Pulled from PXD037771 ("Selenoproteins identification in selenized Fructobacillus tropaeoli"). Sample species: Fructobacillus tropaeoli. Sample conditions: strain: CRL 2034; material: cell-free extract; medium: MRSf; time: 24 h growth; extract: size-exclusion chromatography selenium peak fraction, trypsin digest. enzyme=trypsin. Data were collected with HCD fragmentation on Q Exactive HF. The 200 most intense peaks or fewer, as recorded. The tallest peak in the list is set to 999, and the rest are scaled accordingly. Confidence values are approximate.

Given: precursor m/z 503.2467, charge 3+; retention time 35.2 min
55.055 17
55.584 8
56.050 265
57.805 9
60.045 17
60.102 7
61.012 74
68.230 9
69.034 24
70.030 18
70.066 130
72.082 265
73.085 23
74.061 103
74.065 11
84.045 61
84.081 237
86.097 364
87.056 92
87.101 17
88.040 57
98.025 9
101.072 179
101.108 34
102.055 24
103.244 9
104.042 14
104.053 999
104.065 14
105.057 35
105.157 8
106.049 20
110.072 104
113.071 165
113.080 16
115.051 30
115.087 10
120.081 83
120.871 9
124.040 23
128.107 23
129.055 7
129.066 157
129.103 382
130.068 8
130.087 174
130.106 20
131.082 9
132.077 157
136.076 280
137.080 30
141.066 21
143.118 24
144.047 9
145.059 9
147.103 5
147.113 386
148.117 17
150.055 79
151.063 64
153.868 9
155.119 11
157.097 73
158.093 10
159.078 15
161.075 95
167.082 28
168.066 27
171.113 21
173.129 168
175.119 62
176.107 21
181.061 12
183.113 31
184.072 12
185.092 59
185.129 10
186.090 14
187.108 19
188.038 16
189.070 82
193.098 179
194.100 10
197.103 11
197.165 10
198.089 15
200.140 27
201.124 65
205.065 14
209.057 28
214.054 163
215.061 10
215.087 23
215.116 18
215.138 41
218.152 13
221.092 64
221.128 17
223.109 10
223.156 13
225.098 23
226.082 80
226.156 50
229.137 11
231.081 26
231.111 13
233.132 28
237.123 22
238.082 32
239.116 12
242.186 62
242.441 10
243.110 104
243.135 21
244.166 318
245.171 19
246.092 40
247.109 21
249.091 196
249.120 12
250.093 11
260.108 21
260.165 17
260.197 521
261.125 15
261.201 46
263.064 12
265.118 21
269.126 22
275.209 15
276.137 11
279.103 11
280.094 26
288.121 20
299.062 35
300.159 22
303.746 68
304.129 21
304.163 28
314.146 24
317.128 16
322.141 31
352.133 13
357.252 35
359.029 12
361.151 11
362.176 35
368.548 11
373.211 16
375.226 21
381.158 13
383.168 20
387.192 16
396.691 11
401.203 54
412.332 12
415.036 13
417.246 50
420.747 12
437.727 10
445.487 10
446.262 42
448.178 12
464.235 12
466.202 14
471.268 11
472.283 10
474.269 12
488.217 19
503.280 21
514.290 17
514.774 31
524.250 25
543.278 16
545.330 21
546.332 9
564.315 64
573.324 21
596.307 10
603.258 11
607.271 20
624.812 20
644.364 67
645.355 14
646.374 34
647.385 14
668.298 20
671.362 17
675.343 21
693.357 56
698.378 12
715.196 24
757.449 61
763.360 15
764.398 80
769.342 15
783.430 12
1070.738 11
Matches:
1. AGMGYTGSHTVADLK (0.99)
Modified residues: none | Molecular formula: C64H102N18O22S | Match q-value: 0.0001
Assigned peaks: imm(S) at 60.045; imm(V) at 72.082; imm(V) iso1 at 73.085; y1(2+) at 74.061; imm(K-NH3) at 84.081; imm(L/I) at 86.097; imm(L/I) iso1 at 87.101; imm(D) at 88.040; a2 at 101.072; imm(K) at 101.108; imm(M) at 104.053; imm(M) iso1 at 105.057; imm(H) at 110.072; b2 at 129.066; y1-H2O at 129.103; b2 iso1 at 130.068; y1-NH3 at 130.087; y1-H2O iso1 at 130.106; int. TG-CO at 131.082; imm(Y) at 136.076; imm(Y) iso1 at 137.080; int. TG-H2O at 141.066; int. VA-CO at 143.118; int. GS at 145.059; y1 at 147.113; y1 iso1 at 148.117; int. TG at 159.078; int. GM-CO at 161.075; int. VA at 171.113; int. TV-CO at 173.129; int. TV-H2O at 183.113; int. GM at 189.070; int. GY-CO at 193.098; int. GY-CO iso1 at 194.100; int. SH-CO at 197.103; int. TV at 201.124; int. GY at 221.092; int. SH at 225.098; int. YT-CO at 237.123; int. HT at 239.116; y2-H2O at 242.186; int. GMG at 246.092; int. YT-H2O at 247.109; b3 at 260.108; y2 at 260.197; y2 iso1 at 261.201; int. YT at 265.118; int. GYT-H2O at 304.129; b4 at 317.128; int. GYT at 322.141; int. MGY at 352.133; y3 at 375.226; int. TGSH at 383.168; y4 at 446.262; y10(2+) at 514.774; y5 at 545.330; y5 iso1 at 546.332; y11(2+) at 596.307; y12(2+) at 624.812; y6 at 646.374; y7 at 783.430
Apparently also in the isolation window: TM(ox)IATDIPK, charge 2, m/z 503.27; its peaks: y2 at 244.166; b2 at 249.091; y3 at 357.252; b3 at 362.176; y5 at 573.324; y6 at 644.364; y7 at 757.449